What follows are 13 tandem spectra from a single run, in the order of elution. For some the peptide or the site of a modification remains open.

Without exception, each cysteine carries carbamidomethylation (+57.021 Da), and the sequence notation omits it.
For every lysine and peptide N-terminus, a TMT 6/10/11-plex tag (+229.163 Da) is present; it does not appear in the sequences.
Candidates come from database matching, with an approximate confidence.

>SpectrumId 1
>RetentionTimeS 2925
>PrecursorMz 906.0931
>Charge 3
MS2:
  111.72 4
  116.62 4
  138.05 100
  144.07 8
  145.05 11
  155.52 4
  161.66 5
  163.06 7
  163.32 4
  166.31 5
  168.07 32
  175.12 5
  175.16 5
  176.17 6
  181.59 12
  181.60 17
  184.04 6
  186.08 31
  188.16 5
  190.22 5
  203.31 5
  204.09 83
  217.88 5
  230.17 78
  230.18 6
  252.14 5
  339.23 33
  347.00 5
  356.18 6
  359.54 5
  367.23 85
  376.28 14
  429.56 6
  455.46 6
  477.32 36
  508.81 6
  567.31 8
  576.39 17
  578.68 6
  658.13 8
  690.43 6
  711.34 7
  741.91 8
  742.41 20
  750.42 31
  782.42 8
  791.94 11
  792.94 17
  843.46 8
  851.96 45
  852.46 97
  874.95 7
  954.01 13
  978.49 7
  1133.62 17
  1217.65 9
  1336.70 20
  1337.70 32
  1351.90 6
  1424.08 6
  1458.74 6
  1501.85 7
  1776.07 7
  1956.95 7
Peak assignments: 138.05: oxonium HexNAc fragment | 144.07: oxonium HexNAc fragment | 168.07: oxonium HexNAc-2H2O | 186.08: oxonium HexNAc-H2O | 204.09: oxonium HexNAc | 230.17: tag ion | 339.23: a1 | 356.18: b4^2+ | 367.23: b1 | 376.28: y1 | 477.32: y2 | 567.31: y8^2+ | 576.39: y3 | 690.43: y4 | 711.34: b4 | 750.42: Y0^2+ | 851.96: Y1^2+ | 1133.62: y8
Peptide call: HPSCVN(+1216.42)VTK
Probability: 90%
Elemental formula: C105[13C]8H188N18[15N]2O53S

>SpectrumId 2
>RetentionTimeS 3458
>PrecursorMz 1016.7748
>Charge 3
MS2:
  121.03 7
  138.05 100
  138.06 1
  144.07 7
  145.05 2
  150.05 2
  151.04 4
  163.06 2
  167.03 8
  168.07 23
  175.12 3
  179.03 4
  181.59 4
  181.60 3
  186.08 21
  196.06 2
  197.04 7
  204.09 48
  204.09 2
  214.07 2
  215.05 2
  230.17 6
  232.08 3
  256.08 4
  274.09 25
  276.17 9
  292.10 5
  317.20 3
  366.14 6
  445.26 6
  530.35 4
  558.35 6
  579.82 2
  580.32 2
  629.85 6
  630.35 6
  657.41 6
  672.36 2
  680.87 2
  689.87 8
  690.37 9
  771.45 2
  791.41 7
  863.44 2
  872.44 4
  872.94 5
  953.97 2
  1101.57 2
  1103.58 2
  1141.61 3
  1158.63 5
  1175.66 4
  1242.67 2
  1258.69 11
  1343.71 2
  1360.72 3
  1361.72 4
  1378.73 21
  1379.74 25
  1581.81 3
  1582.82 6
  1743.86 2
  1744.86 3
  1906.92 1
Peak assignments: 138.05: oxonium HexNAc fragment | 144.07: oxonium HexNAc fragment | 168.07: oxonium HexNAc-2H2O | 175.12: y1 | 186.08: oxonium HexNAc-H2O | 204.09: oxonium HexNAc | 230.17: tag ion | 274.09: oxonium NeuAc-H2O | 276.17: y2 | 292.10: oxonium NeuAc | 317.20: b1 | 366.14: oxonium HexHexNAc | 445.26: b2 | 530.35: a3 | 558.35: b3 | 657.41: b4 | 689.87: Y1^2+ | 690.37: Y1^2+ isotope | 771.45: b5 | 791.41: Y2^2+ | 872.44: Y3^2+ | 872.94: Y3^2+ isotope | 1175.66: Y0 | 1378.73: Y1 | 1379.74: Y1 isotope | 1581.81: Y2 | 1582.82: Y2 isotope | 1743.86: Y3 | 1744.86: Y3 isotope
Peptide call: SQLVN(+1872.65)ETR
Probability: 90%
Elemental formula: C117[13C]4H203N18[15N]O70

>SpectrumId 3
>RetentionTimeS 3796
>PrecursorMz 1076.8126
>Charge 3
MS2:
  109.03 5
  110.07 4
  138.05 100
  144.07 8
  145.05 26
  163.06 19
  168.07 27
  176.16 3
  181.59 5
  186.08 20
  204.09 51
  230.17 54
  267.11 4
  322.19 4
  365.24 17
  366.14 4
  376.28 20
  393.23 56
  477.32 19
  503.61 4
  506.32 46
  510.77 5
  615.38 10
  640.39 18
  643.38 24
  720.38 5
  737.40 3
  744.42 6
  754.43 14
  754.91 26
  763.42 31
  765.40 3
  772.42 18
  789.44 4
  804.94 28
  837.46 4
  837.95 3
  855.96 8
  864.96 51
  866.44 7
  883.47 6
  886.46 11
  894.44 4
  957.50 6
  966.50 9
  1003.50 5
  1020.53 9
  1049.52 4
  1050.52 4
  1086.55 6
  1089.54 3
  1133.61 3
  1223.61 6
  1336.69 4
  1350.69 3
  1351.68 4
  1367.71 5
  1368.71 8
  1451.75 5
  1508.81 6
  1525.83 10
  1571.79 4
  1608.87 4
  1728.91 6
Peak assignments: 110.07: imm H | 138.05: oxonium HexNAc fragment | 144.07: oxonium HexNAc fragment | 168.07: oxonium HexNAc-2H2O | 186.08: oxonium HexNAc-H2O | 204.09: oxonium HexNAc | 230.17: tag ion | 267.11: HE internal | 322.19: b3^2+ | 365.24: a1 | 366.14: oxonium HexHexNAc | 376.28: y1 | 393.23: b1 | 477.32: y2 | 506.32: b2 | 510.77: y6^2+ | 615.38: a3 | 640.39: y3 | 643.38: b3 | 737.40: y4-NH3 | 744.42: a4 | 754.43: y4 | 763.42: Y0^2+ | 772.42: b4 | 864.96: Y1^2+ | 866.44: y5-NH3 | 883.47: y5 | 886.46: b5 | 966.50: Y2^2+ | 1003.50: y6-NH3 | 1020.53: y6 | 1049.52: b6 | 1050.52: b6 isotope | 1133.61: y7 | 1525.83: Y0 | 1728.91: Y1
Peptide call: YIHEN(+1702.58)YTK
Probability: 90%
Elemental formula: C129[13C]8H216N16[15N]2O69

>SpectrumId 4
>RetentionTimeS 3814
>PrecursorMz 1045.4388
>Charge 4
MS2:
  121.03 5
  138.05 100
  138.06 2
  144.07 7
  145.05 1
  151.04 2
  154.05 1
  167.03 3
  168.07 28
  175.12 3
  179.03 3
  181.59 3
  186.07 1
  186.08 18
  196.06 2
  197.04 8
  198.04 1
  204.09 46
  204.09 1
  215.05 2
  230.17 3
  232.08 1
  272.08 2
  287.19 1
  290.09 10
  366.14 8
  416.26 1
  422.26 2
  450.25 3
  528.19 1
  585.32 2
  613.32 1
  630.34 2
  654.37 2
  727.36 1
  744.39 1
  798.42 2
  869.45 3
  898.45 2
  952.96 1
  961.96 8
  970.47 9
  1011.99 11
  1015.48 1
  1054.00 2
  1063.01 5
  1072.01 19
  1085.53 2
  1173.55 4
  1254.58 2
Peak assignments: 138.05: oxonium HexNAc fragment | 144.07: oxonium HexNAc fragment | 168.07: oxonium HexNAc-2H2O | 175.12: y1 | 186.08: oxonium HexNAc-H2O | 204.09: oxonium HexNAc | 230.17: tag ion | 287.19: b1 | 366.14: oxonium HexHexNAc | 416.26: y3 | 422.26: a2 | 450.25: b2 | 528.19: oxonium Hex2HexNAc | 585.32: a3 | 613.32: b3 | 654.37: y5 | 727.36: b4 | 798.42: y7 | 869.45: y8 | 970.47: Y0^2+ | 1072.01: Y1^2+ | 1085.53: y10 | 1173.55: Y2^2+ | 1254.58: Y3^2+
Peptide call: GYYNQSEAGSHTLQR with an N-glycan of about 2239 Da, composition not settled
Probability: 90%

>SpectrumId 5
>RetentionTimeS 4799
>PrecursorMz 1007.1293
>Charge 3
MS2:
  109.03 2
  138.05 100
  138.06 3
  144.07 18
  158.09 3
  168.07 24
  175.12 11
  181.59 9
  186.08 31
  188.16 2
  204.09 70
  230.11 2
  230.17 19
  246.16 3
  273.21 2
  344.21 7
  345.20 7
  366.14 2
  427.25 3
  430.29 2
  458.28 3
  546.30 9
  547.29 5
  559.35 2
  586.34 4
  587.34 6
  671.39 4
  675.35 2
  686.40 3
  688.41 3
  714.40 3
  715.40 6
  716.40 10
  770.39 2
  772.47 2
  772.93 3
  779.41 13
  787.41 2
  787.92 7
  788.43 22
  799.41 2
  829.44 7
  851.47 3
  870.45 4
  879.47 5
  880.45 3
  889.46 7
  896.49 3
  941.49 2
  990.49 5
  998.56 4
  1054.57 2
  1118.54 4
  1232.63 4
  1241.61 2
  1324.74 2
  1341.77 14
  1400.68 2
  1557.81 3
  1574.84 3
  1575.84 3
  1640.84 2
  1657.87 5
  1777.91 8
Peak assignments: 138.05: oxonium HexNAc fragment | 144.07: oxonium HexNAc fragment | 158.09: y1-NH3 | 168.07: oxonium HexNAc-2H2O | 175.12: y1 | 186.08: oxonium HexNAc-H2O | 204.09: oxonium HexNAc | 230.11: TQ internal | 230.17: tag ion | 246.16: y2 | 344.21: b1 | 366.14: oxonium HexHexNAc | 546.30: y5 | 675.35: y6 | 770.39: b5-NH3 | 787.41: b5 | 787.92: Y0^2+ | 788.43: y7 | 889.46: Y1^2+ | 1118.54: y10 | 1574.84: Y0 | 1575.84: Y0 isotope | 1777.91: Y1
Peptide call: NISQDLETQAAR carrying about 1445 Da of N-glycan of unsettled composition
Probability: 90%

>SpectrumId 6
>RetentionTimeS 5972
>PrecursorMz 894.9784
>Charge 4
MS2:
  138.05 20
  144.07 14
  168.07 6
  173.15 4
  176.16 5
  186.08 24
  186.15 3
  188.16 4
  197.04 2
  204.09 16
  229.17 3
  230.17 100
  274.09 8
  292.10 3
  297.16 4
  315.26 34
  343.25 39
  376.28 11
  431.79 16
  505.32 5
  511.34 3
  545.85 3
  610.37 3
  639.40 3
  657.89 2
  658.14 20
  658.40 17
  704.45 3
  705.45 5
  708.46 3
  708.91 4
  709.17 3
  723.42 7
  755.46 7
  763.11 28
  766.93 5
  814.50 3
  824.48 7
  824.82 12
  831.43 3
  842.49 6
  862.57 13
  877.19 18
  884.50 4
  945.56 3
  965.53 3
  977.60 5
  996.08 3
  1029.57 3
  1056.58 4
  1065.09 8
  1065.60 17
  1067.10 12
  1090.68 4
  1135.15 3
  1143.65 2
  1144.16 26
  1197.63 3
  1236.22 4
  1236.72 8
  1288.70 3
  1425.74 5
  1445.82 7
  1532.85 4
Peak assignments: 138.05: oxonium HexNAc fragment | 144.07: oxonium HexNAc fragment | 168.07: oxonium HexNAc-2H2O | 186.08: oxonium HexNAc-H2O | 204.09: oxonium HexNAc | 230.17: tag ion | 274.09: oxonium NeuAc-H2O | 292.10: oxonium NeuAc | 297.16: PAQ internal | 315.26: a1 | 343.25: b1 | 376.28: y1 | 431.79: y3^2+ | 505.32: y2 | 511.34: b3 | 545.85: y5^2+ | 610.37: y6^2+ | 639.40: b4 | 658.14: Y0^4+ | 658.40: Y0^4+ isotope | 708.91: Y1^4+ | 709.17: Y1^4+ isotope | 723.42: y8^2+ | 755.46: PAQTK internal | 763.11: y14^3+ | 766.93: y9^2+ | 842.49: PAQTKS internal | 862.57: y3 | 877.19: Y0^3+ | 884.50: b12^2+ | 945.56: y10^2+ | 977.60: y4 | 996.08: y11^2+ | 1090.68: y5 | 1135.15: y14-H2O^2+ | 1144.16: y14^2+ | 1445.82: y8 | 1532.85: y9
Peptide call: IPAQTKSPEEIDKEK with O-linked sugar of composition HexNAc1Hex1NeuAc2 (+947.323 Da); the site is not settled
Probability: 90%

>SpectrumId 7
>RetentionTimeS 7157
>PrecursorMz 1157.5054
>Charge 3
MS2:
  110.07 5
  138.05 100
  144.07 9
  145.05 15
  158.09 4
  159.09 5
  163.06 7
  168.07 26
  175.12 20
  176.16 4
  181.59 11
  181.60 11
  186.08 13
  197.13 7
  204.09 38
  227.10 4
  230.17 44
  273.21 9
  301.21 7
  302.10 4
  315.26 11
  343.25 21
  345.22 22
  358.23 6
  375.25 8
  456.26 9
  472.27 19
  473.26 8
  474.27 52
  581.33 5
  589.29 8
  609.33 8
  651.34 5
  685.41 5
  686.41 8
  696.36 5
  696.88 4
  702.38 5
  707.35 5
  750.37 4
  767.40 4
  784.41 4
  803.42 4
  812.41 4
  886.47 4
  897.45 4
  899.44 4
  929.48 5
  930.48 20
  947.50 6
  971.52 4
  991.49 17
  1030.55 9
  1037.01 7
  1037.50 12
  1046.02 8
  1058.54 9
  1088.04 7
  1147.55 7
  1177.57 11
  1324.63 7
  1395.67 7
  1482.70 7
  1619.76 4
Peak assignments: 110.07: imm H | 138.05: oxonium HexNAc fragment | 144.07: oxonium HexNAc fragment | 158.09: y1-NH3 | 159.09: imm W | 168.07: oxonium HexNAc-2H2O | 175.12: y1 | 186.08: oxonium HexNAc-H2O | 204.09: oxonium HexNAc | 230.17: tag ion | 273.21: a1 | 301.21: b1 | 302.10: DEG internal | 345.22: y3 | 358.23: b2 | 456.26: y4-H2O | 472.27: b3 | 474.27: y4 | 581.33: a4 | 589.29: y5 | 609.33: b4 | 696.36: b5 | 702.38: y6 | 750.37: b6-NH3 | 767.40: b6 | 803.42: y7 | 897.45: b7-NH3 | 991.49: y9 | 1046.02: Y0^2+ | 1147.55: Y1^2+ | 1177.57: y10 | 1324.63: y11 | 1395.67: y12 | 1482.70: y13 | 1619.76: y14
Peptide call: AGN(+1378.48)HSAFWGMTLDEGIR picked at isotope +1
Probability: 90%
Elemental formula: C141[13C]4H226N27[15N]O67S

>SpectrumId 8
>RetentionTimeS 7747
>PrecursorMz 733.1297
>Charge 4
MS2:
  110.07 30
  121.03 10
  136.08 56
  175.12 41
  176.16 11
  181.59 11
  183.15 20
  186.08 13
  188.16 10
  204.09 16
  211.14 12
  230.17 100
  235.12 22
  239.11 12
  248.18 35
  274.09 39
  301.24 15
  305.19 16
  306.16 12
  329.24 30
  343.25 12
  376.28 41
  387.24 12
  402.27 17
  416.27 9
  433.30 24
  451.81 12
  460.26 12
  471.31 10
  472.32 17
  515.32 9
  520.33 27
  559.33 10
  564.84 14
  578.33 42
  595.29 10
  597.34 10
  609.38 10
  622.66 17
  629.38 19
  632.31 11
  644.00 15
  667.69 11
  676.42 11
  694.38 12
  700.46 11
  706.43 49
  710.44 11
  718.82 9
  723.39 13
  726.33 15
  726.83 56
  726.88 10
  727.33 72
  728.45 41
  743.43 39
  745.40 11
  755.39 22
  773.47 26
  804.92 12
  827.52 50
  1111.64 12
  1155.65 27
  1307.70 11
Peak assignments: nothing assigned
Peptide call: not identified

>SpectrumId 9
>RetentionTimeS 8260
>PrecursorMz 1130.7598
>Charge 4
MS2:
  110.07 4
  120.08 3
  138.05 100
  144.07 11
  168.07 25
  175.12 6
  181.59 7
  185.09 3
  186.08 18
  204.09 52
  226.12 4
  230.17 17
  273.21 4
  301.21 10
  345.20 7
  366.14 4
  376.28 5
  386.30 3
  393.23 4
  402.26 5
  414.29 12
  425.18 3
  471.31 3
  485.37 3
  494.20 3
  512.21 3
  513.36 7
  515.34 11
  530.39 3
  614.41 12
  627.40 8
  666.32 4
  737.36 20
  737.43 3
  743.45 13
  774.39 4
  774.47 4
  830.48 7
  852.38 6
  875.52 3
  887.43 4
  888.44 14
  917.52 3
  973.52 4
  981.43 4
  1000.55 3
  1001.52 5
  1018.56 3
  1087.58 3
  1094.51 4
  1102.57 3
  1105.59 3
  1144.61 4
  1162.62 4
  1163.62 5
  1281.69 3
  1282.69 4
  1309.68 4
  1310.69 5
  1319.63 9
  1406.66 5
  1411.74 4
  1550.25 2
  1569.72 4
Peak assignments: nothing assigned
Peptide call: unknown

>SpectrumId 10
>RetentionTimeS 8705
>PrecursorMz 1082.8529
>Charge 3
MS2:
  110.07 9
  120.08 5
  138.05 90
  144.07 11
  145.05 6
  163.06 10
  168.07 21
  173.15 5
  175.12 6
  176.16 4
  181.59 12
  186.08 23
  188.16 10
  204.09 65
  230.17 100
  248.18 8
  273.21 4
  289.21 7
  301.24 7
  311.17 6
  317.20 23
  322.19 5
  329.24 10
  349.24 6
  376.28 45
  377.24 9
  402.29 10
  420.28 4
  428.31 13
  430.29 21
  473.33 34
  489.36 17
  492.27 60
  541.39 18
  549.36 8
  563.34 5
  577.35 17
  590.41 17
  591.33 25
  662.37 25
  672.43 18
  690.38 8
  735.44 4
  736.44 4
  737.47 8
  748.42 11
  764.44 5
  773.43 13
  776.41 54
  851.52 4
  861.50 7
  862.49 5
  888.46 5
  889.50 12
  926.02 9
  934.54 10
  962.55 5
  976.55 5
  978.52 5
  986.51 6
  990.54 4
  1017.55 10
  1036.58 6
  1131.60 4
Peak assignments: nothing assigned
Peptide call: none found

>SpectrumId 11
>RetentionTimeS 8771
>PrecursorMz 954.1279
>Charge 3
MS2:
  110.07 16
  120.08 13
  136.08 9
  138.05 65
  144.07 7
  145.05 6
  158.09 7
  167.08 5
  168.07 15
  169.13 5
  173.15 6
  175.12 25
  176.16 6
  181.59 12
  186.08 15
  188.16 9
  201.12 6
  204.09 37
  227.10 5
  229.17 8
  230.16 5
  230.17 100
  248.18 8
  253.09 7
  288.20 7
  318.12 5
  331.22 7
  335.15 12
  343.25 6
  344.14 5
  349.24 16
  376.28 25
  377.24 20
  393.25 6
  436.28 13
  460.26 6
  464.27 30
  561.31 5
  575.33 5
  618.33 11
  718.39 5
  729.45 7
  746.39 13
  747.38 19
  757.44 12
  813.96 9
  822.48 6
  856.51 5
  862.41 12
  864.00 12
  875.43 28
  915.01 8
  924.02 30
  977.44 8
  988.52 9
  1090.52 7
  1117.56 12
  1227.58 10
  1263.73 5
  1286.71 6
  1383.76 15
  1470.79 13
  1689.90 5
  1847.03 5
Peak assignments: 120.08: imm F | 138.05: oxonium HexNAc fragment | 144.07: oxonium HexNAc fragment | 158.09: y1-NH3 | 168.07: oxonium HexNAc-2H2O | 175.12: y1 | 186.08: oxonium HexNAc-H2O | 204.09: oxonium HexNAc | 230.17: tag ion | 288.20: y2 | 349.24: a1 | 377.24: b1 | 393.25: PPVV internal | 436.28: a2 | 464.27: b2 | 575.33: y4 | 729.45: a5 | 757.44: b5 | 822.48: Y0^2+ | 856.51: b6 | 924.02: Y1^2+ | 1847.03: Y1
Peptide call: FSPPVVN(+1216.42)VTWLR
Probability: 90%
Elemental formula: C122[13C]4H199N20[15N]O53 | Taxon: Sus scrofa

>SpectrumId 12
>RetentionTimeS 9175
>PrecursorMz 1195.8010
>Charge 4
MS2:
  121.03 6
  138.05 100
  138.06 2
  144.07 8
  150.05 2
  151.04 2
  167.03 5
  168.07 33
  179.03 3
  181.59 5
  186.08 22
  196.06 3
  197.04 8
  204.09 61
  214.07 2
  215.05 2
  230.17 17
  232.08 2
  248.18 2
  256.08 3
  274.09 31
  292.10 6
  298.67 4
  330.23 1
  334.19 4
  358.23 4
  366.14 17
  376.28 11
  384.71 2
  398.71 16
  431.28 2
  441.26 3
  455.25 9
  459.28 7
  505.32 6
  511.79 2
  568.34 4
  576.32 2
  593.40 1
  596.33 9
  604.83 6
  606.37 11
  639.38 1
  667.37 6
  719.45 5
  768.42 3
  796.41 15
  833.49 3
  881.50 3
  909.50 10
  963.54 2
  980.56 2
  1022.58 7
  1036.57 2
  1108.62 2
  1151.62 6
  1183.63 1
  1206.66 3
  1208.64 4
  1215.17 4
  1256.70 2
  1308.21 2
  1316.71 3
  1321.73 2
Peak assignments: 138.05: oxonium HexNAc fragment | 144.07: oxonium HexNAc fragment | 168.07: oxonium HexNAc-2H2O | 186.08: oxonium HexNAc-H2O | 204.09: oxonium HexNAc | 230.17: tag ion | 298.67: b4^2+ | 330.23: a2 | 334.19: b5^2+ | 358.23: b2 | 366.14: oxonium HexHexNAc | 376.28: y1 | 398.71: b6^2+ | 431.28: a3 | 455.25: b7^2+ | 459.28: b3 | 505.32: y2 | 511.79: b8^2+ | 568.34: a4 | 576.32: b9^2+ | 596.33: b4 | 604.83: b10^2+ | 606.37: y3 | 639.38: a5 | 667.37: b5 | 719.45: y4 | 768.42: a6 | 796.41: b6 | 833.49: y5 | 881.50: a7 | 909.50: b7 | 963.54: y6-NH3 | 980.56: y6 | 1022.58: b8 | 1036.57: y16^2+ | 1108.62: y7 | 1151.62: b9 | 1208.64: b10 | 1215.17: Y0^2+ | 1316.71: Y1^2+ | 1321.73: b11
Peptide call: GATHAEILEGLQFNLTEK plus an N-glycan near 2351 Da; its composition is open
Probability: 90%

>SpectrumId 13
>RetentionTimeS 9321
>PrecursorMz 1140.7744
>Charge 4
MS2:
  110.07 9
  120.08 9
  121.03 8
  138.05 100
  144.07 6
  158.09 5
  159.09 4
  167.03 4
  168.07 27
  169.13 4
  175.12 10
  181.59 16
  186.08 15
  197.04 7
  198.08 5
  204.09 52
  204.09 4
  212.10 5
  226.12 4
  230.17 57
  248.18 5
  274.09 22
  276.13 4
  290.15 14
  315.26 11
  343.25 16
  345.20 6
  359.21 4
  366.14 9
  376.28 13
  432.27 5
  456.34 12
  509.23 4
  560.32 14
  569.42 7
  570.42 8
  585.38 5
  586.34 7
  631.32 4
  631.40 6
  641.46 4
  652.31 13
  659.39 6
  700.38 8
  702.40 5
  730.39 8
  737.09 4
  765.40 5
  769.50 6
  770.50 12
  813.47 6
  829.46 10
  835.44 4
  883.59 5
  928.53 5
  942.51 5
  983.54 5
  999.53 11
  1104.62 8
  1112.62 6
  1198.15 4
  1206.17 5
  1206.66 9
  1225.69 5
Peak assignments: 110.07: imm H | 138.05: oxonium HexNAc fragment | 144.07: oxonium HexNAc fragment | 168.07: oxonium HexNAc-2H2O | 186.08: oxonium HexNAc-H2O | 204.09: oxonium HexNAc | 230.17: tag ion | 274.09: oxonium NeuAc-H2O | 345.20: b1 | 366.14: oxonium HexHexNAc | 376.28: y1 | 586.34: b3 | 700.38: b4 | 813.47: b5 | 829.46: y5-NH3 | 942.51: b6 | 983.54: y6 | 999.53: b7 | 1104.62: Y0^2+ | 1112.62: b8 | 1206.17: Y1^2+ | 1206.66: Y1^2+ isotope | 1225.69: b9
Peptide call: DLQNLEGILHQVENK, glycosylated (about 2352 Da of glycan, composition uncertain)
Probability: 90%

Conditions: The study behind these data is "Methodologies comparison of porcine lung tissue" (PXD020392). The sample was taken from Sus scrofa domesticus. The sample: material: lung tissue; tmt mix: control and hydrogen sulfide inhalation lung samples; fraction: fraction 4. Digestion of the proteins employed trypsin. MS/MS on Orbitrap Fusion Lumos, fragmentation by HCD.